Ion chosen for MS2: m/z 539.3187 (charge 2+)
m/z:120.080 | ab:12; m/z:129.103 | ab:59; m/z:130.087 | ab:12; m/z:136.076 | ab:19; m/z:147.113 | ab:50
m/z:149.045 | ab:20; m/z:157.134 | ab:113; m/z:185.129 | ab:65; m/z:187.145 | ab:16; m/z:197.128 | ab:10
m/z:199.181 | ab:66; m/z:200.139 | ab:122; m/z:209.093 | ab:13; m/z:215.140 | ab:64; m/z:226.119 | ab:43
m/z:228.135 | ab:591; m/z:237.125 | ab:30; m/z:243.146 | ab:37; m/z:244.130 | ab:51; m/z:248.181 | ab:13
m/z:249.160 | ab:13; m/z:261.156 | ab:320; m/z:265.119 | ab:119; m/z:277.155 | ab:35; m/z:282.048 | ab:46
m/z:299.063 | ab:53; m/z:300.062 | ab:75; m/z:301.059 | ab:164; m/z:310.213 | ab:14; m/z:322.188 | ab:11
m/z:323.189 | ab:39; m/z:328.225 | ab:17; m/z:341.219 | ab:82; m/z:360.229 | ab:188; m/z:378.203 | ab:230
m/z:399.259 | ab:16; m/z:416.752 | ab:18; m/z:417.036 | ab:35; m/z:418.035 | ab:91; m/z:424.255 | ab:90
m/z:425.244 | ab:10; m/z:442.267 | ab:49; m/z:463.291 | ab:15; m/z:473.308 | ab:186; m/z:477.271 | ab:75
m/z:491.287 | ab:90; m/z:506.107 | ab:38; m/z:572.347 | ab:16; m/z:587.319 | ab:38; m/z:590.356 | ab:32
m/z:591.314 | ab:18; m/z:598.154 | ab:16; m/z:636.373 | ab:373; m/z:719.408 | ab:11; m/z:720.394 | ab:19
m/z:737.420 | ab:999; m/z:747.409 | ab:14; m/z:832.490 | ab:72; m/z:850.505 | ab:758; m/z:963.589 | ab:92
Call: [+43.0058]-AIITYLVNK
Probability: 0.85
Not ruled out: none of these - 0.15
Modifications: carbamylation on the N-terminus; Elemental formula: C50H84N12O14; Error: -0.1 ppm; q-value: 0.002; Observed mass: 1076.623 Da; Order taken from the database: none
Fragment matches: 129.103: y1-H2O, 130.087: y1-NH3, 136.076: immonium Y, 147.113: y1, 187.145: int IT-CO, 197.128: int IT-H2O, 200.139: a2, 215.140: int IT, 228.135: b2, 237.125: int TY-CO, 243.146: y2-H2O, 244.130: y2-NH3, 249.160: int YL-CO, 261.156: y2, 265.119: int TY, 277.155: int YL, 310.213: int IIT-H2O, 328.225: int IIT, 341.219: b3, 360.229: y3, 378.203: int ITY, 416.752: y7-H2O(2+), 424.255: b4-H2O, 442.267: b4, 473.308: y4, 477.271: int TYLV, 491.287: int IITY, 587.319: b5-H2O, 636.373: y5, 719.408: y6-H2O, 720.394: y6-NH3, 737.420: y6, 832.490: y7-H2O, 850.505: y7, 963.589: y8

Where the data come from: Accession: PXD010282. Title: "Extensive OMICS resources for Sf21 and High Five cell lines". Species listed for the study: Spodoptera frugiperda and Trichoplusia ni. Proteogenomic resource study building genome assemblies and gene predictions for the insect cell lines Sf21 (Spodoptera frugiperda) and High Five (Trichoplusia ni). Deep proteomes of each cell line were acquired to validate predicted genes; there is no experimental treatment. Sample details: strain: High Five; material: cells; extract: tryptic peptides, high pH reversed-phase prefractionated; method: MaxQuant Andromeda peak list, HCD FTMS. Cleaved with trypsin. Fragments with a clear isotope pattern were recalculated as singly charged ions.